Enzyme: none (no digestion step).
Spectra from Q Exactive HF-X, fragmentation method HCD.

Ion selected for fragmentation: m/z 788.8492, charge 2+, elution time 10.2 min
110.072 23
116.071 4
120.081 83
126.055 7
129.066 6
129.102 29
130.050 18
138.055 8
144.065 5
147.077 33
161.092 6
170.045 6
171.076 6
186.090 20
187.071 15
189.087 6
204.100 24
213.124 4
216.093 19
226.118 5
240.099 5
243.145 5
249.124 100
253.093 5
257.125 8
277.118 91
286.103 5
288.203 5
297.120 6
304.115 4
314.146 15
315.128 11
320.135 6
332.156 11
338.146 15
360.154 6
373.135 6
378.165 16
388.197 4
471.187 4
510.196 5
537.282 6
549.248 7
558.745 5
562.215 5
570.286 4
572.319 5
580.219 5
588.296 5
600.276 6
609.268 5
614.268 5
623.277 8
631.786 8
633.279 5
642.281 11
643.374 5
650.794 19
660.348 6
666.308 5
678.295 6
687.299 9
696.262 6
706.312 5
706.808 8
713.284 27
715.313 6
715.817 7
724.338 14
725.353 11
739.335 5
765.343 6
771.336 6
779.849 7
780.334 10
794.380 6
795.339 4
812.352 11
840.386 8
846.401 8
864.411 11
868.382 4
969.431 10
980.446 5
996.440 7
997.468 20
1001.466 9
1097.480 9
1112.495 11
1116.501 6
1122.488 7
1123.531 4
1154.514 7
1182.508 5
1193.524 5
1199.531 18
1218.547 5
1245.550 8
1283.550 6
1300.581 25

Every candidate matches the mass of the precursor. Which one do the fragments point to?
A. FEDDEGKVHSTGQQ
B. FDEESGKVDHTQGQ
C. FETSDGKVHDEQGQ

Select C (FETSDGKVHDEQGQ).

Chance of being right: 99%
Assignments:
  110.072 Imm-H
  120.081 Imm-F
  129.066 y1-H2O
  130.050 y1-NH3
  147.077 y1
  161.092 int TS-CO
  171.076 int TS-H2O
  187.071 y2-NH3
  189.087 int TS
  204.100 y2
  249.124 a2
  253.093 int HD
  277.118 b2
  286.103 int TSD-H2O
  304.115 int TSD
  314.146 y3-H2O
  315.128 y3-NH3
  332.156 y3
  360.154 b3-H2O
  373.135 int DEQ
  378.165 b3
  510.196 int HDEQ
  558.745 b10++
  562.215 b5-H2O
  580.219 b5
  600.276 y11++
  614.268 b11-H2O++
  623.277 b11++
  642.281 y12-NH3++
  650.794 y12++
  678.295 b12-H2O++
  687.299 b12++
  696.262 y6-NH3
  706.312 y13-H2O++
  706.808 b13-H2O++
  713.284 y6
  715.313 y13++
  715.817 b13++
  765.343 b7
  779.849 prec-H2O++
  780.334 prec-NH3++
  795.339 y7-NH3
  812.352 y7
  846.401 b8-H2O
  864.411 b8
  980.446 y9-NH3
  997.468 y9
  1001.466 b9
  1112.495 y10
  1116.501 b10
  1182.508 y11-NH3
  1199.531 y11
  1245.550 b11
  1283.550 y12-NH3
  1300.581 y12